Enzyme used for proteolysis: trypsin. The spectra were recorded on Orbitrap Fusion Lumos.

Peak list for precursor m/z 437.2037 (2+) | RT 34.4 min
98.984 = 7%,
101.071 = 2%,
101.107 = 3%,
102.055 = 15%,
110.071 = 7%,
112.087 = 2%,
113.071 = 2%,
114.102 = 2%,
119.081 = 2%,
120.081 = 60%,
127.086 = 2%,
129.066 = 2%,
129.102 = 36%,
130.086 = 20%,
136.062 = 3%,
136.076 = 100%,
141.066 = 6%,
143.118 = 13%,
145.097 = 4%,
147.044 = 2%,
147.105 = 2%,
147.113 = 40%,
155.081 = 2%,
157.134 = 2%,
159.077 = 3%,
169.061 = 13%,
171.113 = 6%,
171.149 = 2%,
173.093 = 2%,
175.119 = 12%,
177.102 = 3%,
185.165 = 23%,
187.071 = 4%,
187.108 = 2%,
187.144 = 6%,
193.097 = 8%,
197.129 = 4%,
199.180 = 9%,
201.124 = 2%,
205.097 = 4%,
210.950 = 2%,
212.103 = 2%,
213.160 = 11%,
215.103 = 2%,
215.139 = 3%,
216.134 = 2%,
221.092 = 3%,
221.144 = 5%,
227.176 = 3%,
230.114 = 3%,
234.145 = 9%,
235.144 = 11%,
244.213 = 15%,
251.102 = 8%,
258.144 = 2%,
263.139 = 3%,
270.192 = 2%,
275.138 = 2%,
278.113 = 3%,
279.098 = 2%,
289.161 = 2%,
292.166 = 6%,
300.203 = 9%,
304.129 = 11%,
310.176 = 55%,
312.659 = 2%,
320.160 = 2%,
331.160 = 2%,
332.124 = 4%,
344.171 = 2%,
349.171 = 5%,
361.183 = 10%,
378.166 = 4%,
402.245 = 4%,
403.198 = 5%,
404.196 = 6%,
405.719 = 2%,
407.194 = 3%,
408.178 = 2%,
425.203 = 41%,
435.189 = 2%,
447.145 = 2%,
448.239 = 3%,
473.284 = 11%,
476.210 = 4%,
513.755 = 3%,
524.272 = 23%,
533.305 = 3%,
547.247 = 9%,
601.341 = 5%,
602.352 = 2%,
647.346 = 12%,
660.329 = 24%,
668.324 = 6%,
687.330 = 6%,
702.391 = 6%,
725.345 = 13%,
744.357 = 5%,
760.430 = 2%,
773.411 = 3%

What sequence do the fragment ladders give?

Precursor record: m/z 437.2037 | charge 2+ | neutral mass 872.393 Da.

Beginning at water plus a proton (19.018), read the y ions from the C-terminus:
y1 147.113: +128.095 = K
y2 310.176: +163.063 = Y
y3 425.203: +115.027 = D
y4 524.272: +99.069 = V
y5 687.330: +163.058 = Y
y6 744.357: +57.027 = G
Step from the last y ion to MH+: 129.04 = E

Peptide match EGYVDYK; calc. mass 872.392 Da.

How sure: very strong, 99%
Fragment assignments: y1 (147.113), y2 (310.176), y3 (425.203), y4 (524.272), y5 (687.330), y5++ (344.171), y6 (744.357), b2 (187.071), y1-H2O (129.102), y1-NH3 (130.086), y2-H2O (292.166), y3-H2O (407.194), y3-NH3 (408.178), b2-H2O (169.061), b3-H2O (332.124), a1 (102.055), a2 (159.077), int. GYV (320.160), int. YVD (378.166), int. GYVD (435.189), K immonium (101.107), Y immonium (136.076)